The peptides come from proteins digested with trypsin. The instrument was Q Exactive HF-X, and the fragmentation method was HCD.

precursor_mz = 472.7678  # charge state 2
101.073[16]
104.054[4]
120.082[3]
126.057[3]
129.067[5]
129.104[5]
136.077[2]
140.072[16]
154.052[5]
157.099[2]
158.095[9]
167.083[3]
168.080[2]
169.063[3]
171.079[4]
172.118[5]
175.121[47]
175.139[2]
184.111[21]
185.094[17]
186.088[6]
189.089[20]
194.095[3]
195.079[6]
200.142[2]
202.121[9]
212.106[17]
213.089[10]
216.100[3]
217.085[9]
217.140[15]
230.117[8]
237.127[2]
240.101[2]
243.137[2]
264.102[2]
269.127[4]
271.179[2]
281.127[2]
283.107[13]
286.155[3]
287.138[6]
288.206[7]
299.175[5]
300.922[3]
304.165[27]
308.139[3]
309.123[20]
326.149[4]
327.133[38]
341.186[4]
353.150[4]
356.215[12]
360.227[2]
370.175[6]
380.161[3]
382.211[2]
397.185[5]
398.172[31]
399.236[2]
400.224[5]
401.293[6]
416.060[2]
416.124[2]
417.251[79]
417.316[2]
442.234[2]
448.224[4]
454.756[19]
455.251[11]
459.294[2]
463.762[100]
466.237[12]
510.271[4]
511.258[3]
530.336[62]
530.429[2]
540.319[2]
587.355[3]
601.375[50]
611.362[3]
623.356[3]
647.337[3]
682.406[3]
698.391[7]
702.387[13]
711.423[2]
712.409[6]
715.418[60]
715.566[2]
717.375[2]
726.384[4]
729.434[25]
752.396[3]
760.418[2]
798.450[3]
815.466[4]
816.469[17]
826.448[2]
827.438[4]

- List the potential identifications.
  QTNALLER
Estimated confidence: firm, 99%
Close rivals: none in contention

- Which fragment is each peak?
  463.762 (precursor-H2O++), 417.251 (y3), 530.336 (y4), 715.418 (y6), 601.375 (y5), 175.121 (y1), 327.133 (b3-NH3), 398.172 (b4-NH3), 304.165 (y2), 816.469 (y7), 212.106 (b2-H2O), 101.073 (a1), 213.089 (b2-NH3), 202.121 (a2), 158.095 (y1-NH3), 230.117 (b2), 698.391 (y6-NH3), 287.138 (y2-NH3), 186.088 (internal NA), 299.175 (internal NAL), 400.224 (y3-NH3), 397.185 (b4-H2O), 510.271 (b5-H2O), 326.149 (b3-H2O), 511.258 (b5-NH3), 623.356 (b6-H2O), 752.396 (b7-H2O), 798.450 (y7-H2O), 286.155 (y2-H2O), 216.100 (internal TN), 243.137 (internal LE), 399.236 (y3-H2O)

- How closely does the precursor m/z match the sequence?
  Error +13.1 ppm vs. calculated m/z 472.7616.

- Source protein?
  ATP synthase gamma chain (atpG, A0A9Q3SYH0, Leuconostoc gasicomitatum), residues 103 to 110.

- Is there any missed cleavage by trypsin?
  Missed cleavages: none.

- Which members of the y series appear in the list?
  y1, y2, y3, y4, y5, y6 and y7.